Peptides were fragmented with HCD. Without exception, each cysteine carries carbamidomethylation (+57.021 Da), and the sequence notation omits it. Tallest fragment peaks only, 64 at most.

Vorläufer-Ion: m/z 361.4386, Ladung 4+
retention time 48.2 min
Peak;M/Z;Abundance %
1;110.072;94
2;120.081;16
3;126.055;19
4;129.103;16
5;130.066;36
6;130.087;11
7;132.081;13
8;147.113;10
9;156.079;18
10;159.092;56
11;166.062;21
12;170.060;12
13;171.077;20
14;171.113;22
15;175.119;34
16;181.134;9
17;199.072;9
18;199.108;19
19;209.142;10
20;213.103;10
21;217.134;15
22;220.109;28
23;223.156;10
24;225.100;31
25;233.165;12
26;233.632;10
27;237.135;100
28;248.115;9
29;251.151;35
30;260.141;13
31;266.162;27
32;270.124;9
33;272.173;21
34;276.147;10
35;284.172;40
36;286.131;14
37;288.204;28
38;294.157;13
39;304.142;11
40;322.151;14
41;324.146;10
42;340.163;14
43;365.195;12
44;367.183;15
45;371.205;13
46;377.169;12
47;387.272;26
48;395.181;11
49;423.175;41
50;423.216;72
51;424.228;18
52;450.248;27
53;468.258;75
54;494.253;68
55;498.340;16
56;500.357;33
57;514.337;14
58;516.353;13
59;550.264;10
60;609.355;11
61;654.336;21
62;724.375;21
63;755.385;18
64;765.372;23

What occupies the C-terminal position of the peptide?
Lysine (K)

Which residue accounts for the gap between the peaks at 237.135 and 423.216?
Subtraction gives 186.081, which matches the residue mass of tryptophan (W) (186.079).

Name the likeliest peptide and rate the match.
VHWAPPTWPSHK (confident, 99%)

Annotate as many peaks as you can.
237.14 → b2
110.07 → imm. H
468.26 → y4
423.22 → b3
494.25 → b4
159.09 → imm. W
284.17 → y2
225.10 → int. SH
266.16 → y2-H2O
450.25 → y4-H2O
171.11 → int. PT-CO
654.34 → y5
199.11 → int. PT
755.39 → y6
129.10 → y1-H2O
322.15 → int. PSH
371.21 → y3
130.09 → y1-NH3
304.14 → int. PSH-H2O
395.18 → int. HWA
147.11 → y1
324.15 → int. HW
209.14 → a2